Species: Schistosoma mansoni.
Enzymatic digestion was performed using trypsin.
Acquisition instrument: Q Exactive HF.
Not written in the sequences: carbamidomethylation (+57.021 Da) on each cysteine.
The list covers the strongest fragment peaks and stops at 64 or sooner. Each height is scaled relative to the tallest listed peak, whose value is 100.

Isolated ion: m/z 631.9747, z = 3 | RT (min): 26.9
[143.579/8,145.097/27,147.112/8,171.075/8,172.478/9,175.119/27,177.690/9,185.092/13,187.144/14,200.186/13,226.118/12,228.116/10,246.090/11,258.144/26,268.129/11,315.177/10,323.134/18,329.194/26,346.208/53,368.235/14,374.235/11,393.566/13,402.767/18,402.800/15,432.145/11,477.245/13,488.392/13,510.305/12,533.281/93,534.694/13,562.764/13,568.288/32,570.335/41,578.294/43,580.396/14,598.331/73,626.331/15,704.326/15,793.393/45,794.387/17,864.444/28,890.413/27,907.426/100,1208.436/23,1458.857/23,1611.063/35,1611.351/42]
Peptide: MNNKPSTTLNSQTMAQK (prob. 90%)
Modified residues: none | Calculated mass: 1892.9084 Da | Mass error: -3.2 ppm | Share of listed intensity explained: 27% | Bonds covered: 7 of 16 | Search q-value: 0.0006 | Neutral mass: 1892.902 Da
Explained peaks: y1 147.112, b2 246.090, y2-NH3 258.144, y3 346.208, y4 477.245, y5 578.294, y7 793.393, y8 907.426